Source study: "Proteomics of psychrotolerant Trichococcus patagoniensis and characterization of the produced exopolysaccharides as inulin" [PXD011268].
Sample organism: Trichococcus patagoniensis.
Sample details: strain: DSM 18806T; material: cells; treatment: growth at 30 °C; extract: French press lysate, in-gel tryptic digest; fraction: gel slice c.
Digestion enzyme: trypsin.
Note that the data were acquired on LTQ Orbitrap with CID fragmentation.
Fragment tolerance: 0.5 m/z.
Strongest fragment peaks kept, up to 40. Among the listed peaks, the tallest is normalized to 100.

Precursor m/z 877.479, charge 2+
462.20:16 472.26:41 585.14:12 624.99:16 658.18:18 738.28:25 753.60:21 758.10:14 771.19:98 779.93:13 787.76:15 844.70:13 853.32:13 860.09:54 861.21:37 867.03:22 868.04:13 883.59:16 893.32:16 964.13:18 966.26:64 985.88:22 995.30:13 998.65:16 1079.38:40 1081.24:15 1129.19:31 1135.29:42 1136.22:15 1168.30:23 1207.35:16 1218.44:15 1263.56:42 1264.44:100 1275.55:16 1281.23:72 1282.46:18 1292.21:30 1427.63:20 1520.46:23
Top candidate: VLNYGQIVELYDLSK [99%]
PTMs: none
Chemical formula: C81H128N18O25
Monoisotopic mass: 1752.9298 Da
Order taken from the database: V1-L2, D12-L13, S14-K15
Ions assigned: y4 or a4 (462.20), y5 (624.99), b6-NH3 (658.18), y6 (738.28), y13²⁺ (771.19), y7 (867.03), y7 M+1 (868.04), y8 (966.26), y9 (1079.38), b10 (1129.19), y10 (1207.35), y11 (1264.44), b11 (1292.21), y12 (1427.63), b13 (1520.46)